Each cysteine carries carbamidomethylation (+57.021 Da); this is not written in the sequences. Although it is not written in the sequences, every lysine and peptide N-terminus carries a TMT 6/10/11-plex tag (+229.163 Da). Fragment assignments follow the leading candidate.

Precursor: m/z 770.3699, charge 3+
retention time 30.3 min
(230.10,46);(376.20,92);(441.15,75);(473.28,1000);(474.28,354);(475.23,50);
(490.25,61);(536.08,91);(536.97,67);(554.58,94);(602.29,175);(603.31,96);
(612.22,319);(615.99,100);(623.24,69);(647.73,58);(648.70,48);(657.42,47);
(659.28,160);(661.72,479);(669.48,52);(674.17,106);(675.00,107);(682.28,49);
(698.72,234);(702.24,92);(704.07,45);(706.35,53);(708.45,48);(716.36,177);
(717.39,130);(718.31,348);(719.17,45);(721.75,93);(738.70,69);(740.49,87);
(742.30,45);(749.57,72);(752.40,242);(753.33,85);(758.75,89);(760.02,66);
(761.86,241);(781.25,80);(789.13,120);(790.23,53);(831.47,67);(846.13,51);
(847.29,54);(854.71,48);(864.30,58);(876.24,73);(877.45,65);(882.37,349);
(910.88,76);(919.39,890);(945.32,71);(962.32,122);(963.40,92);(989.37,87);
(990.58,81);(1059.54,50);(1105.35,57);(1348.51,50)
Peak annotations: y1 at 376.20, y2 at 473.28, y2 isotope at 474.28, y3 at 602.29, b11-H2O++ at 615.99, b12++ at 674.17, y11-H2O++ at 708.45, y4 at 716.36, b5 at 718.31, b5 isotope at 719.17, y5 at 847.29, b7 at 876.24, y15++ at 910.88, b16++ at 919.39, y6 at 962.32, y6 isotope at 963.40, b8 at 989.37
Leading candidate: N[Deamidated]GSNDASLDSGVDMNEPK
Match probability: 0.90
Lower-ranked matches: NGSN[Deamidated]DASLDSGVDMNEPK (confidence 0.05)
Mods: deamidation on N1; Elemental formula: C88[13C]8H155N23[15N]2O38S; Theoretical neutral mass: 2308.0895 Da; Precursor error: -0.7 ppm; Intensity explained: 44%; Protein's organism: Homo sapiens; Residues the ladder does not order: N1-S3, N4-D5, A6-S7, D9-V12

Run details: The biological source of the sample is Homo sapiens. Experimental condition: material: cells (streptavidin-enriched proximity-labeled proteins); genotype: doxycycline-inducible AT1R-APEX overexpression; extract: biotin-streptavidin enrichment; method: TMT multiplexed labeling, Orbitrap. Protease for the digest: trypsin. How were the ions fragmented? By CID. Fragment tolerance: 0.5 m/z.